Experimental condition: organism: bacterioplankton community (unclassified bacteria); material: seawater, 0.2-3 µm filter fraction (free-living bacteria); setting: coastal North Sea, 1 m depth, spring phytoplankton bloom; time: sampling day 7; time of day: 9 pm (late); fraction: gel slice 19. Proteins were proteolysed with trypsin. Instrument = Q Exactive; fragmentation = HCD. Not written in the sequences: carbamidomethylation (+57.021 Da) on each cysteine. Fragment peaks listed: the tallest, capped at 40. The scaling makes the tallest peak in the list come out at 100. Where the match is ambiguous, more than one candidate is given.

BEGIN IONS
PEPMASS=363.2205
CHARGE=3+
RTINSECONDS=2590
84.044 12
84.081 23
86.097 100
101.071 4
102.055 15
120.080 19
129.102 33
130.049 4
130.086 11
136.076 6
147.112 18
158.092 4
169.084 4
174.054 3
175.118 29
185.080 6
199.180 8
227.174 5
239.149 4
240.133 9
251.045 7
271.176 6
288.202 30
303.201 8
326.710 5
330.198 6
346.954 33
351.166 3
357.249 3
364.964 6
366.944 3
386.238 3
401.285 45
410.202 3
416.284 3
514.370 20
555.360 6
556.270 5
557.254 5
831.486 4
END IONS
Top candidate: QKSTELLIR - 0.85 / QKSTEILIR - 0.10
Molecular formula: C47H86N14O15; Explained intensity: 66%; Cleavages seen: 5 of 8; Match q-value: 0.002; Measured neutral mass: 1086.640 Da; Stretches of unproven order: Q1-K2, S3-E5
Marked peaks (first sequence):
imm. E-H2O: 84.044
imm. K-NH3: 84.081
imm. L/I: 86.097
a_1: 101.071
imm. E: 102.055
b_2-H2O++: 120.080
y_1-NH3: 158.092
y_1: 175.118
int(LL-CO): 199.180
int(LL): 227.174
b_2-H2O: 239.149
b_2-NH3: 240.133
y_2-NH3: 271.176
y_2: 288.202
y_3: 401.285
y_4: 514.370
b_5-H2O: 556.270
b_5-NH3: 557.254
y_7: 831.486